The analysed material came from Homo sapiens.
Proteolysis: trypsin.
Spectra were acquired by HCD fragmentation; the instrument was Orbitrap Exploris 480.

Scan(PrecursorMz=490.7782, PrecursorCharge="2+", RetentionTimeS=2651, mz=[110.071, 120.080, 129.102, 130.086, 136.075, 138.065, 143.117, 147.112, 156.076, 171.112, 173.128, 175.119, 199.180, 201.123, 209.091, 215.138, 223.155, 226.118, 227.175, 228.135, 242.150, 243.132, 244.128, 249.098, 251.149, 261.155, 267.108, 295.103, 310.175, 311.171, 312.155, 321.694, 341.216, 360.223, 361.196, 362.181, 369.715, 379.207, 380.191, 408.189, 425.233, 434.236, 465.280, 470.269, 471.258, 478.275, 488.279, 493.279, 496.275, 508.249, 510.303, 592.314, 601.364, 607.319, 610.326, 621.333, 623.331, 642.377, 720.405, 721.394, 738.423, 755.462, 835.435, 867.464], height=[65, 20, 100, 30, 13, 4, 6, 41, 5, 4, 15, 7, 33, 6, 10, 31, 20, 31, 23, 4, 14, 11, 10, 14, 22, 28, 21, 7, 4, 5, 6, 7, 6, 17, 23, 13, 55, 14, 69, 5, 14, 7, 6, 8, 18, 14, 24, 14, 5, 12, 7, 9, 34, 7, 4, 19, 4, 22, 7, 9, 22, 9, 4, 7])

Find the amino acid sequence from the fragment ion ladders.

For the precursor at m/z 490.7782 in charge state 2+, the neutral mass is 979.542 Da.

Starting from water plus a proton (19.018), the y series reads from the C-terminus:
y1 147.112: +128.094 = K
y2 261.155: +114.043 = N
y3 360.223: +99.068 = V
y4 488.279: +128.056 = Q
y5 601.364: +113.085 = L/I
y6 738.423: +137.059 = H
y7 867.464: +129.041 = E
Remainder from the last y ion to MH+: 113.09 = L/I

b series, N-terminal end first, starting from the mass of a proton (1.007):
b2 243.132: +242.125 = tentatively E + L/I, or K + N, order unknown
b3 380.191: +137.059 = H
b4 493.279: +113.088 = L/I
b5 621.333: +128.054 = Q
b6 720.405: +99.072 = V
MH+ - H2O - last b ion: 242.13 = tentatively E + L/I, or K + N, order unknown

Result: IEHIQVNK, 979.545 Da (calculated). These steps cannot tell L from I.

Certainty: almost certain, 99%
Peak labels: 110.071 -> H immonium, 129.102 -> y1-18, 130.086 -> y1-17, 147.112 -> y1, 215.138 -> a2, 223.155 -> int HI-28, 228.135 -> int QV, 242.150 -> int IQ, 243.132 -> b2, 244.128 -> y2-17, 249.098 -> int EH-18, 251.149 -> int HI, 261.155 -> y2, 267.108 -> int EH, 311.171 -> b5^2+, 341.216 -> int IQV, 360.223 -> y3, 362.181 -> b3-18, 369.715 -> y6^2+, 379.207 -> int HIQ, 380.191 -> b3, 425.233 -> y7-18^2+, 434.236 -> y7^2+, 465.280 -> a4, 470.269 -> y4-18, 471.258 -> y4-17, 478.275 -> int HIQV, 488.279 -> y4, 493.279 -> b4, 508.249 -> int EHIQ, 601.364 -> y5, 621.333 -> b5, 720.405 -> b6, 721.394 -> y6-17, 738.423 -> y6, 867.464 -> y7